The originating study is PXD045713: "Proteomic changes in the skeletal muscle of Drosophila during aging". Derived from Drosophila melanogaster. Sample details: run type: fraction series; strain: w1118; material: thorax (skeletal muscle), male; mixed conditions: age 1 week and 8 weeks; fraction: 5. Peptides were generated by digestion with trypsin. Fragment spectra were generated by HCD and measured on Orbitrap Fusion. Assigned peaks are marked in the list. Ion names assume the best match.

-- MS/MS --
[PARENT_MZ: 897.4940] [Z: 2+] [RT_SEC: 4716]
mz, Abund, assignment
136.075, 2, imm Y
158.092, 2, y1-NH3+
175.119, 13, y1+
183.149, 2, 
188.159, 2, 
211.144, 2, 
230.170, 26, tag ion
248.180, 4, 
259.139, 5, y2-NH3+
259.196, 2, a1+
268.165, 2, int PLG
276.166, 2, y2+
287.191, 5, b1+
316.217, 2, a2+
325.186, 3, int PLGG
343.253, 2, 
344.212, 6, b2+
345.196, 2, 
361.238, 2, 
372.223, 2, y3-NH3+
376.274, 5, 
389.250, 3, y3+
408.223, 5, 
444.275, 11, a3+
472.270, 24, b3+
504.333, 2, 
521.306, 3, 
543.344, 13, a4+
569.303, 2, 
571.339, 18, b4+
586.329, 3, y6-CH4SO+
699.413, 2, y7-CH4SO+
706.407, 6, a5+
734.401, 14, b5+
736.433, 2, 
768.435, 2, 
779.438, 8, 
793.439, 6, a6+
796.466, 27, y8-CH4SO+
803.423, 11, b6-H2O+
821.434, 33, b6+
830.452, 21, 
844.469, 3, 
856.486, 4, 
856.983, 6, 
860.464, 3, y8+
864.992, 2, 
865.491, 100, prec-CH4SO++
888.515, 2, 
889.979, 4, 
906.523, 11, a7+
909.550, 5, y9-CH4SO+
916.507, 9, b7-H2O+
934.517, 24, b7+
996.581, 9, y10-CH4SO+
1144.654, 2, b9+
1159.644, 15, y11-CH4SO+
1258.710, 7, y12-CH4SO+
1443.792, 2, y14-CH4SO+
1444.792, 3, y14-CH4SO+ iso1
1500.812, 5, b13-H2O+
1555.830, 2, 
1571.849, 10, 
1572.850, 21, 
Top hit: [TMT6plex]-GGQVYSIPLGGM[Oxidation]LTR
Confidence in the match: 0.99
Modified residues: a TMT 6/10/11-plex tag on the N-terminus and oxidation on M12
Precursor mass error: +1.4 ppm
Matched intensity: 79%
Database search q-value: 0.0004
Order not shown by the fragments: P8-L9, G10-M12